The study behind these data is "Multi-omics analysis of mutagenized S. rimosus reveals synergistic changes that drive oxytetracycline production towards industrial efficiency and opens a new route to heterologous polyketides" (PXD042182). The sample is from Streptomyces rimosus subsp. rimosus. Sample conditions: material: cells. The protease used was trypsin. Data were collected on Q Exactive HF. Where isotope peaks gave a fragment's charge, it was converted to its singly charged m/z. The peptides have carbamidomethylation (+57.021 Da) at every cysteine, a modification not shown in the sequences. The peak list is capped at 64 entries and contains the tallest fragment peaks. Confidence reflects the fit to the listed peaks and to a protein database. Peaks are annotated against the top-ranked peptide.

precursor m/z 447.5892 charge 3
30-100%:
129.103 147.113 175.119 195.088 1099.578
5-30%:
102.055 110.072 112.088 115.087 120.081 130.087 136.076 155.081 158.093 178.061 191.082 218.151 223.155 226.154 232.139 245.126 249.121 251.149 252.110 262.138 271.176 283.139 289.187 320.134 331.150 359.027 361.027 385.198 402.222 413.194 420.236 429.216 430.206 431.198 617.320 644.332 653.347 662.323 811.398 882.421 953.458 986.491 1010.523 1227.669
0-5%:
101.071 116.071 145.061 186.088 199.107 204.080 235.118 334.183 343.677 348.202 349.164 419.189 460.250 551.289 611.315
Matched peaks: 147.11 = y1, 218.15 = y2, 289.19 = y3, 986.49 = y9, 1099.58 = y10, 1227.67 = y11, 129.10 = y1-18, 130.09 = y1-17, 271.18 = y3-18, 102.06 = immonium E, 112.09 = immonium R-17
Shortlist:
  IKIERPDAEAAK	near certain
Elemental formula: C58H101N17O19
Theoretical neutral mass: 1339.7460 Da
Explained intensity: 35%
Backbone bonds with an ion: 6 of 11
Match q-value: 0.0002
Neutral mass: 1339.746 Da
Stretches of unproven order: E4-E9